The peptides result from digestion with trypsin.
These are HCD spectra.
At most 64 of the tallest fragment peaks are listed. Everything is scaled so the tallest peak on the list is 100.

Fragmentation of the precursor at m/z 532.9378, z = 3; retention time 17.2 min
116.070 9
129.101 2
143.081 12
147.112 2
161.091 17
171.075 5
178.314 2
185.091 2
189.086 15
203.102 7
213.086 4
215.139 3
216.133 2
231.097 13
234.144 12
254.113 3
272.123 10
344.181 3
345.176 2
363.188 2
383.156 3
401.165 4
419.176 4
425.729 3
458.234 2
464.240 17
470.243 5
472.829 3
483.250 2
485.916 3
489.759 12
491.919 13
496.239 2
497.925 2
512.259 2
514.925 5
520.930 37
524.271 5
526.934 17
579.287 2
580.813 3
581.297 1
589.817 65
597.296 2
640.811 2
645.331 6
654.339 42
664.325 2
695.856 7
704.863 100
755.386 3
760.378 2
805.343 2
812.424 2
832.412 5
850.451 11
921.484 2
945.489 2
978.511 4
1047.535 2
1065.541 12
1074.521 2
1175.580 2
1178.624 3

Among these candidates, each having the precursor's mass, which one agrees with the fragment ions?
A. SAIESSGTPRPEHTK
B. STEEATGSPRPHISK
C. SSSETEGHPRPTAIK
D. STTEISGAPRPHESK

Option D, STTEISGAPRPHESK. Match counts for b and y ions: 2 for A, 5 for B, 2 for C and 17 for D.

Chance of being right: 0.99
Ions assigned: [(147.112, "y1"), (234.144, "y2"), (363.188, "y3"), (597.296, "y5"), (850.451, "y7"), (425.729, "y7++"), (921.484, "y8"), (978.511, "y9"), (489.759, "y9++"), (1065.541, "y10"), (1178.624, "y11"), (589.817, "y11++"), (654.339, "y12++"), (704.863, "y13++"), (470.243, "y13+++"), (755.386, "y14++"), (189.086, "b2"), (419.176, "b4"), (129.101, "y1-H2O"), (216.133, "y2-H2O"), (345.176, "y3-H2O"), (579.287, "y5-H2O"), (1047.535, "y10-H2O"), (524.271, "y10-H2O++"), (580.813, "y11-H2O++"), (581.297, "y11-NH3++"), (645.331, "y12-H2O++"), (695.856, "y13-H2O++"), (171.075, "b2-H2O"), (272.123, "b3-H2O"), (401.165, "b4-H2O"), (161.091, "a2"), (526.934, "parent-H2O+++"), (185.091, "int TT-H2O"), (203.102, "int TT"), (213.086, "int TE-H2O"), (231.097, "int TE"), (344.181, "int TEI")]